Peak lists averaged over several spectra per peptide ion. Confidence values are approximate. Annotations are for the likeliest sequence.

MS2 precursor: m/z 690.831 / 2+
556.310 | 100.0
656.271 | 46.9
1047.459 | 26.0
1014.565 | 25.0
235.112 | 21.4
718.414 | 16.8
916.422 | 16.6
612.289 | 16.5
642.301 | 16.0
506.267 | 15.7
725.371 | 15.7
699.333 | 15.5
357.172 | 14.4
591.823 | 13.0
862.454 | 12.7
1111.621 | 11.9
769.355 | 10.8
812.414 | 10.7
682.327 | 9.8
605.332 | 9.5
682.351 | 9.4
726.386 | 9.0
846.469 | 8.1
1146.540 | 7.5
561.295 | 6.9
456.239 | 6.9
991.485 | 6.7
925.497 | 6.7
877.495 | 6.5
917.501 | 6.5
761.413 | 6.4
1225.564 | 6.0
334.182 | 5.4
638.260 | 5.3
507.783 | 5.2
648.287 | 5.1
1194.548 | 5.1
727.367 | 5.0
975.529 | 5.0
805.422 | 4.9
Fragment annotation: 235.112: b2+, 334.182: b3+, 612.289: b5+, 638.260: y7-H2O+, 642.301: y12++, 656.271: y7+, 725.371: b6+, 726.386: b6+ isotope, 769.355: y8+, 916.422: y9+, 1047.459: y10+, 1146.540: y11+, 1225.564: b12+
Suggested sequence: PHVMFIPSAGMGH - secure
Chemical formula: C62H93N17O15S2; Calculated monoisotopic mass: 1379.6478 Da; Share of listed intensity explained: 37%; Cleavages seen: 7 of 12

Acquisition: Origin (species): Zea mays. How were the ions fragmented? By CID.